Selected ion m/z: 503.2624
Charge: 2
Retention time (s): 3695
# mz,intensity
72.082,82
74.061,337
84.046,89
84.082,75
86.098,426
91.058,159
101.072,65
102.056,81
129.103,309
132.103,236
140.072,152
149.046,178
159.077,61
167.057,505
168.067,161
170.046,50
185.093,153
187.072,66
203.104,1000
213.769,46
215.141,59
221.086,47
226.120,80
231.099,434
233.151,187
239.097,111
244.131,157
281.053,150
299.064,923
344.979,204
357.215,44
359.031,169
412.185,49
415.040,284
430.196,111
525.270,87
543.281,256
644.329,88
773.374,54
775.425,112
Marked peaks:
  74.061 a(1)
  84.046 imm. E-H2O
  84.082 imm. K-NH3
  86.098 imm. L/I
  102.056 imm. E
  132.103 y(1)
  203.104 a(2)
  215.141 y(2)-H2O
  231.099 b(2)
  233.151 y(2)
  357.215 internal DKI
  430.196 internal GEDK
  773.374 b(7)
  775.425 y(7)
Proposed sequence: TEGEDKITL
Estimated confidence: 0.90
Modifications: none
Chemical formula: C42H72N10O18
Share of listed intensity explained: 41%
Bond coverage: 3 of 8
Protein: Vigilin (HDLBP, Q00341)
Protein's organism: Homo sapiens
Precursor neutral mass: 1004.510 Da
Order taken from the database: T1-E2, G3-I7

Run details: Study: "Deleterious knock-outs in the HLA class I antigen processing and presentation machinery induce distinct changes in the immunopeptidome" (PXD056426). Sample origin: Homo sapiens. Sample details: strain: HAP1; material: cultured cells; extract: HLA class I immunopeptides (W6/32 immunoprecipitation). Take into account that no protease digestion was applied to these peptides. Note that the data were acquired on Q Exactive HF with HCD fragmentation.